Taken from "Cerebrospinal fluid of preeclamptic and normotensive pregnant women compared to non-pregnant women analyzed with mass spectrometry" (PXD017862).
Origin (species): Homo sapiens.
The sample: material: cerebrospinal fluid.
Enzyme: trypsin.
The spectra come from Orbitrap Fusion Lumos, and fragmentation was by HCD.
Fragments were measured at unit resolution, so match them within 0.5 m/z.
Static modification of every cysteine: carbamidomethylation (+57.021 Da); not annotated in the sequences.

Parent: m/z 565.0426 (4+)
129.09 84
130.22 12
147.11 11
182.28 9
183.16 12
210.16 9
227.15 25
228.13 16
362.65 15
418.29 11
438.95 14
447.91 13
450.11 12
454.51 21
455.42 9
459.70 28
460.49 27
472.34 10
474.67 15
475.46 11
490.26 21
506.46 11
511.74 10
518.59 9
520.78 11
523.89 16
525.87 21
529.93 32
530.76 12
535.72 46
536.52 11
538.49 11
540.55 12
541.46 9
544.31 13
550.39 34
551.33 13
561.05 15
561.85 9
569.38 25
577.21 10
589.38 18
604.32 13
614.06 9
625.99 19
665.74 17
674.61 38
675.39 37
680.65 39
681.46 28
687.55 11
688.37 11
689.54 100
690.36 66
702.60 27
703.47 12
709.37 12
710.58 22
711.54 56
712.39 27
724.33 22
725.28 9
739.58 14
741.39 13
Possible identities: {"KAEEEHLGILGPQ(deam)LHADVGDK": "strong"}
Mods: deamidation on Q13; Chemical formula: C98H157N27O34; Calculated monoisotopic mass: 2256.1386 Da; Precursor mass error: +1.2 ppm; Bonds covered: 8 of 20; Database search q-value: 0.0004; Species: Homo sapiens
Peaks accounted for: y1-H2O (129.09), y1 (147.11), b2-NH3 (183.16), y4 (418.29), b8++ (447.91), y11++ or b5-H2O (569.38), b11++ (589.38), y6 (604.32), y12++ (625.99), b6 (724.33), b6 isotope (725.28), y7 (741.39)